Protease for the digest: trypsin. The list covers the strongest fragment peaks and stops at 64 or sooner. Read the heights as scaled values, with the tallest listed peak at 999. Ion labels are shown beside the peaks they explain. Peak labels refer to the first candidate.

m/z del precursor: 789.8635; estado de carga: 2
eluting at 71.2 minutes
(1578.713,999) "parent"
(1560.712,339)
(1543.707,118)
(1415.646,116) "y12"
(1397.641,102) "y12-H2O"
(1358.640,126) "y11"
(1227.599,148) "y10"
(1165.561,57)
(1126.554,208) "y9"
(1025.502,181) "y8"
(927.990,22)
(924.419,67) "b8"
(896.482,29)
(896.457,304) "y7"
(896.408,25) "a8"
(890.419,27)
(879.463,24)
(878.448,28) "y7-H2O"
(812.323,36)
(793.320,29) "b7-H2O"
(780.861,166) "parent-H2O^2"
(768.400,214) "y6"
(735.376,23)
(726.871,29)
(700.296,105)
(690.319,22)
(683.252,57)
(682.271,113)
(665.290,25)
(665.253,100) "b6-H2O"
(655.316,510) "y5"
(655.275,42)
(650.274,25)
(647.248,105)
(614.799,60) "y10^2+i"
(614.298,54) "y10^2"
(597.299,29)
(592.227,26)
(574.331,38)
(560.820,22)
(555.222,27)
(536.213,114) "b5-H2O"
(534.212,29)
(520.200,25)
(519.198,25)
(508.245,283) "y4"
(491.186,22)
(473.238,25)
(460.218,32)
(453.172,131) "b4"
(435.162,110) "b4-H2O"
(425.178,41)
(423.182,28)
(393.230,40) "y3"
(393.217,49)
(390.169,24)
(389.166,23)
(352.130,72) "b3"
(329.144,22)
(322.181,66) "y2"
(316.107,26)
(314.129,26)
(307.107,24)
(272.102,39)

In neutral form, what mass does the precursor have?
Neutral mass = 2 × (m/z − 1.00728) = 1577.712 Da.

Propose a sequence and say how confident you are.
YGMTTEQIFDAFR [0.99]

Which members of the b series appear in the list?
b3, b4 and b8.

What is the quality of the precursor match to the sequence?
Against the calculated m/z of 789.8665, the error is -3.8 ppm.